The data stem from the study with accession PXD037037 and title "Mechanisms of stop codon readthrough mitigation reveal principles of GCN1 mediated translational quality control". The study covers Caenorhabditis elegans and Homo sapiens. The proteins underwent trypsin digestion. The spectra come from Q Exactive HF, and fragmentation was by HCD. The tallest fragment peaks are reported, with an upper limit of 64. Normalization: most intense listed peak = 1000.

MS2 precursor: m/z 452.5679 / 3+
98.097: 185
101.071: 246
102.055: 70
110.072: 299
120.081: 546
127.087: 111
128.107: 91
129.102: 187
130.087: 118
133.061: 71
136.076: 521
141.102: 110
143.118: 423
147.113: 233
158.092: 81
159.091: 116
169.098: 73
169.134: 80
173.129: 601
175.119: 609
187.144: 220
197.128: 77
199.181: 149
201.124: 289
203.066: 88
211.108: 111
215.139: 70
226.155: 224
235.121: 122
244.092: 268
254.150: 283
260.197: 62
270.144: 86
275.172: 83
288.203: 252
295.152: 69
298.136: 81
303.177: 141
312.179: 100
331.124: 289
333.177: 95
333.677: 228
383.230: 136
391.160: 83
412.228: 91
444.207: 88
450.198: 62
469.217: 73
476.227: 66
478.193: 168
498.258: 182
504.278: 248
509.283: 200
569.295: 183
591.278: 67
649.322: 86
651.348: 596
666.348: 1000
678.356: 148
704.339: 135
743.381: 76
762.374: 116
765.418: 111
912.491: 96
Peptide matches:
1) ISDQFVPAWHR 99%
Chemical formula: C63H90N18O16
Theoretical neutral mass: 1354.6782 Da
Error: +2.7 ppm
Share of listed intensity explained: 45%
Species: Caenorhabditis elegans
Matched peaks: y5 at 666.348, y1 at 175.119, a2 at 173.129, Imm-F at 120.081, Imm-H at 110.072, b2 at 201.124, internal-SDQ at 331.124, Imm-Q at 101.071, y5++ at 333.677, y4 at 569.295, y3 at 498.258, internal-SDQF at 478.193, Imm-W at 159.091, y6 at 765.418, y2 at 312.179, y7 at 912.491, b4 at 444.207, y5-NH3 at 649.322, internal-DQF at 391.160, y1-NH3 at 158.092, y2-NH3 at 295.152, b5 at 591.278